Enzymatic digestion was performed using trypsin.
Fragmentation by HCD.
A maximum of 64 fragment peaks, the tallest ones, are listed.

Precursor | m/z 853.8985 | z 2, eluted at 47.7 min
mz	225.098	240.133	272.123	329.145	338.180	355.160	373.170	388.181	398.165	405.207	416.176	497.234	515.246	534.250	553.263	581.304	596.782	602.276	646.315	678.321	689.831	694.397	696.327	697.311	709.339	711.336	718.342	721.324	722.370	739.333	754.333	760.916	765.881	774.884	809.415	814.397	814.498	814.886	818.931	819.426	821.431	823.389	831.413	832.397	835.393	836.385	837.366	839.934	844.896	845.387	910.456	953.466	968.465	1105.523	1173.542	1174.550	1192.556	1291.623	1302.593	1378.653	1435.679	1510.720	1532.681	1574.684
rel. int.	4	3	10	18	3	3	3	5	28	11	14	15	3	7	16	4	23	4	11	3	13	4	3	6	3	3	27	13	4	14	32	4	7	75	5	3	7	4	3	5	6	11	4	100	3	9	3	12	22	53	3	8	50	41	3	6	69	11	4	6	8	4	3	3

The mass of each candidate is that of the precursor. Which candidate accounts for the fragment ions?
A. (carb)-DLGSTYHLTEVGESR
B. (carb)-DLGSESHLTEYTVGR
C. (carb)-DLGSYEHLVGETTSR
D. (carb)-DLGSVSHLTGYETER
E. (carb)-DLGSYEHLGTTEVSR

Candidate D. Match counts for b and y ions: 11 for A, 11 for B, 11 for C, 26 for D and 11 for E.

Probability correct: 0.99
Interpreted peaks: [(774.884, "y14^2"), (1192.556, "y10"), (845.387, "precursor-NH3^2"), (968.465, "y8"), (1105.523, "y9"), (754.333, "y6"), (398.165, "b4-H2O"), (718.342, "y13^2"), (596.782, "y10^2"), (844.896, "precursor-H2O^2"), (329.145, "b3"), (553.263, "y9^2"), (497.234, "b5-H2O"), (416.176, "b4"), (739.333, "b7"), (721.324, "b7-H2O"), (689.831, "y12^2"), (405.207, "y3"), (1291.623, "y11"), (646.315, "y11^2"), (272.123, "b2"), (953.466, "b9"), (1435.679, "y13"), (534.250, "y4"), (765.881, "y14-H2O^2"), (697.311, "y5"), (1174.550, "y10-H2O"), (1378.653, "y12"), (388.181, "y3-NH3"), (225.098, "int. SH"), (602.276, "b6"), (1302.593, "b12"), (709.339, "y13-H2O^2"), (711.336, "a7"), (837.366, "y7-H2O"), (338.180, "int. SHL"), (1173.542, "b11"), (515.246, "b5"), (1532.681, "b14")]